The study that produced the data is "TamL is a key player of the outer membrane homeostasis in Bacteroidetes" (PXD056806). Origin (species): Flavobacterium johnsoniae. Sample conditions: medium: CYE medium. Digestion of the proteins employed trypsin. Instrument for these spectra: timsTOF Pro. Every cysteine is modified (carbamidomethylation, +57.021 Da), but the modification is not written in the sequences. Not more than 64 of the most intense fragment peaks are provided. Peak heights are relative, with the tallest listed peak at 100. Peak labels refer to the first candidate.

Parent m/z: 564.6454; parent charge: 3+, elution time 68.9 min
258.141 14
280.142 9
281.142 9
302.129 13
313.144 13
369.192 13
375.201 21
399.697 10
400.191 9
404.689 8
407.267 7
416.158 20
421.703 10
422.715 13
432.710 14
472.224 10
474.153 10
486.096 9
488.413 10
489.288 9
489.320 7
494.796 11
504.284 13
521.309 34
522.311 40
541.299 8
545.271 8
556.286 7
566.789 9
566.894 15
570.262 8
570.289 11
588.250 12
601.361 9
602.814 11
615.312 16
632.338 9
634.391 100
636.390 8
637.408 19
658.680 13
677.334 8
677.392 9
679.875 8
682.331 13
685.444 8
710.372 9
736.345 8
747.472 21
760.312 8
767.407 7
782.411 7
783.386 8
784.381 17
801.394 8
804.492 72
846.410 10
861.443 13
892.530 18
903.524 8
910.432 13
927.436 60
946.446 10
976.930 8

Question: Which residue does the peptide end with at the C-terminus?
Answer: The residue is lysine (K).

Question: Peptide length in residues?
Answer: Residue count: 16.

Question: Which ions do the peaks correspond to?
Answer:
407.267 y3
521.309 y4
634.391 y5
747.472 y6
804.492 y7
280.142 b3
556.286 b5
801.394 b8
504.284 y4-NH3
682.331 b7-H2O
783.386 b8-H2O
927.436 b10-H2O
375.201 internal INF

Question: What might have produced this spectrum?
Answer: {"AAHYIGSTSGIINFIK": 0.99}

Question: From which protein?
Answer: Quinolinate synthase (nadA, A0A1M5TT26), residues 208 to 223.

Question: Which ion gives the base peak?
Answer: The peak at m/z 634.391 is the ion y5, which here means the last 5 residues (INFIK), charge 1+.